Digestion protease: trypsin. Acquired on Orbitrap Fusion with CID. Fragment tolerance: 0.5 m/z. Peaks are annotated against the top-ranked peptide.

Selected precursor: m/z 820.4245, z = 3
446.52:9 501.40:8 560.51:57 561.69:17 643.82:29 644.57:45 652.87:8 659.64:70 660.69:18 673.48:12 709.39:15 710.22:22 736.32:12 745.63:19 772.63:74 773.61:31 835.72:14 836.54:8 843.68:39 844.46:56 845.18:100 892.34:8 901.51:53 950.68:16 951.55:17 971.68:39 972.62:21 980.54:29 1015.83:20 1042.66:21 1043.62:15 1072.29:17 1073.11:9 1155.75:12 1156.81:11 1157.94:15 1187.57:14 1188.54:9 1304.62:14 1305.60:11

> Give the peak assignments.
446.52 -> y4 | 501.40 -> b5 | 560.51 -> y5 | 561.69 -> y5 M+1 | 652.87 -> b14++ | 659.64 -> y6 | 660.69 -> y6 M+1 | 673.48 -> b7 | 709.39 -> b15++ | 772.63 -> y7 | 773.61 -> y7 M+1 | 835.72 -> b18-H2O++ | 843.68 -> y8 | 844.46 -> b18++ | 950.68 -> b20++ | 951.55 -> y19++ | 971.68 -> y9 | 972.62 -> y9 M+1 | 1015.83 -> y21++ | 1042.66 -> y10 | 1043.62 -> y10 M+1 | 1072.29 -> b22++ | 1155.75 -> y11 | 1156.81 -> y11 M+1 | 1304.62 -> b14 | 1305.60 -> b14 M+1

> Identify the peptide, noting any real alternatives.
{"ANDEAGDGTTTATVLAQAIVNEGLK": "99%"}